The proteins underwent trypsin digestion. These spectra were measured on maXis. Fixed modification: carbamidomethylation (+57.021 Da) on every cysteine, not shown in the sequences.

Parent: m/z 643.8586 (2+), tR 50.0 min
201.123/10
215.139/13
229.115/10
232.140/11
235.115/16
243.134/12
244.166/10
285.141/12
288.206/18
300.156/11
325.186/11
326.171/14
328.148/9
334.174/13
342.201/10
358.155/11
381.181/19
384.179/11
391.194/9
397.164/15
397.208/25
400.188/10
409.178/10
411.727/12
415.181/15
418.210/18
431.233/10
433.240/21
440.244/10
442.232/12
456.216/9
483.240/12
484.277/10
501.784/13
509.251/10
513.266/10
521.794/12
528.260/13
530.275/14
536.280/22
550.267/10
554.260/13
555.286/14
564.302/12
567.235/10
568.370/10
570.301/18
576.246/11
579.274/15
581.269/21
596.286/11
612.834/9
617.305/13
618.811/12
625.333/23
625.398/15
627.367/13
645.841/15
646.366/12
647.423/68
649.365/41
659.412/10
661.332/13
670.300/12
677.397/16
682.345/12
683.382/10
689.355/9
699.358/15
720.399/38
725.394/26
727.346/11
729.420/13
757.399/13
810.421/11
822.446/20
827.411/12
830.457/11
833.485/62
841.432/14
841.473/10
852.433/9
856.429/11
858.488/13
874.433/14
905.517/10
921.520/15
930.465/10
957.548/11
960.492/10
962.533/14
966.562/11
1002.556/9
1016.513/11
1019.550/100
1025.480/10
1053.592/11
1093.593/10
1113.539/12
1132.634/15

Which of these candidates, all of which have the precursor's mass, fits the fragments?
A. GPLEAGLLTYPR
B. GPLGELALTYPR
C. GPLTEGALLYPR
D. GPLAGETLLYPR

Option: B; peptide: GPLGELALTYPR. A count of matched b and y ions gives 5 for A, 8 for B, 3 for C and 2 for D.

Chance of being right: 99%
Fragment annotation: 300.156: int(LGE) | 325.186: b4 | 397.208: int(PLGE) | 418.210: y3-NH3 | 536.280: y4 | 649.365: y5 | 720.399: y6 | 833.485: y7 | 962.533: y8 | 1019.550: y9 | 1132.634: y10